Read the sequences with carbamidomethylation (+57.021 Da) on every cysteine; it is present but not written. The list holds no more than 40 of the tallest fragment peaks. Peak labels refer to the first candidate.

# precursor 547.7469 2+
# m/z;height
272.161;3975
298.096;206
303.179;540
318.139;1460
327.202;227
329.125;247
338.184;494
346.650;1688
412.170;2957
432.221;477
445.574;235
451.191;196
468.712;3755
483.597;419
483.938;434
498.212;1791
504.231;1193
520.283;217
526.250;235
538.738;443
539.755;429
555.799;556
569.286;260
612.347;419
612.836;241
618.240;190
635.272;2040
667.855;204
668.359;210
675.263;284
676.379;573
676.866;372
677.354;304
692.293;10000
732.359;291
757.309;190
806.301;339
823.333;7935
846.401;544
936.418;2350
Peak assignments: 272.161 is b3 | 298.096 is internal-HC | 318.139 is y4^2+ | 338.184 is y2 | 346.650 is y5^2+ | 412.170 is y6^2+ | 468.712 is y7^2+ | 498.212 is y3 | 504.231 is y8^2+ | 538.738 is prec-H2O^2+ | 618.240 is y4-NH3 | 635.272 is y4 | 675.263 is y5-NH3 | 692.293 is y5 | 757.309 is b7 | 806.301 is y6-NH3 | 823.333 is y6 | 936.418 is y7
Match: SALMGHCYR
Assignment confidence: 99%
Close rivals: n/a
Calculated mass: 1093.4797 Da
Backbone bonds with an ion: 7 of 8
Source protein: RNA polymerase sigma-70 factor, ECF subfamily (MXAN_6058, Q1CZI0)

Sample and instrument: Species of origin: Myxococcus xanthus DK 1622. Protein cleavage by trypsin. The peptide ions were fragmented by HCD; the mass spectrometer was Orbitrap Exploris 480.